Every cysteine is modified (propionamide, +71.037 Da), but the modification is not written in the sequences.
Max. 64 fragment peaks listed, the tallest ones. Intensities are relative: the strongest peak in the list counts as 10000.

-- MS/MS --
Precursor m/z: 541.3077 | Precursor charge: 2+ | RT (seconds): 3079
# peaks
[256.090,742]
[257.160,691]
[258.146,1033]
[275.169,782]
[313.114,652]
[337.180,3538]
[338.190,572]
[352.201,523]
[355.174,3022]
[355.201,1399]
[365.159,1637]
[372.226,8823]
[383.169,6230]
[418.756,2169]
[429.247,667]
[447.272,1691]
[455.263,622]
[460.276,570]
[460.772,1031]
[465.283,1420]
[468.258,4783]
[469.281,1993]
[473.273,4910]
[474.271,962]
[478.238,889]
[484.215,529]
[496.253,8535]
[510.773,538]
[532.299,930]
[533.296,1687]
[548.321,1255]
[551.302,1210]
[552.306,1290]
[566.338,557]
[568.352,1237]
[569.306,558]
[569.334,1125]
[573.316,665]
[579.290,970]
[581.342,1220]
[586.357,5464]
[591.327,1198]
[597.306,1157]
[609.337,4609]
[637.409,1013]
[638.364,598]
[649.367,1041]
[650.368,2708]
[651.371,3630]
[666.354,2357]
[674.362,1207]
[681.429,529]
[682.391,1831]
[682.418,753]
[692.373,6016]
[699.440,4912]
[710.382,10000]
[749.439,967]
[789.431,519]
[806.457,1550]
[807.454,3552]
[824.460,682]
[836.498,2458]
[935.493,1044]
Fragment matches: 257.160: y2-H2O+, 258.146: y2-NH3+, 275.169: y2+, 352.201: int THI, 355.174: a4+, 355.201: y3-NH3+, 365.159: b4-H2O+, 372.226: y3+, 383.169: b4+, 418.756: y7++, 455.263: y4-H2O+, 460.276: y8-H2O++, 460.772: y8-NH3++, 465.283: int THIL, 468.258: b9++, 469.281: y8++, 473.273: y4+, 478.238: b5-H2O+, 496.253: b5+, 532.299: p-H2O++, 568.352: y5-H2O+, 569.334: y5-NH3+, 581.342: a6+, 586.357: y5+, 591.327: b6-H2O+, 609.337: b6+, 681.429: y6-H2O+, 682.391: a7+, 682.418: y6-NH3+, 692.373: b7-H2O+, 699.440: y6+, 710.382: b7+, 789.431: b8-H2O+, 836.498: y7+, 935.493: b9+
Candidate: GSTHILTPQK
Reliability: secure
Calculated monoisotopic mass: 1080.5928 Da
Cleavages seen: 8 of 9
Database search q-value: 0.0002
Source protein: Syntaxin-binding protein 1 (STXBP1, P61764)
Location: 568-577
Protein's organism: Homo sapiens
Termini: one end was not made by the enzyme
Stretches of unproven order: G1-S2

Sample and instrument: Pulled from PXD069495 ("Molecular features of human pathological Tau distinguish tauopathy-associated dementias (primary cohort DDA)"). The biological material was derived from Homo sapiens. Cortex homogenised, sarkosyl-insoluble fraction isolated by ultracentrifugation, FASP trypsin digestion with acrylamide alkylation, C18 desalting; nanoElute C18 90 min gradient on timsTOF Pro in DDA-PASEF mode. Conditions of this sample: material: cerebral cortex; clinical group: Alzheimer disease; extract: sarkosyl-insoluble fraction. Digestion protease: trypsin. Instrument for these spectra: timsTOF Pro.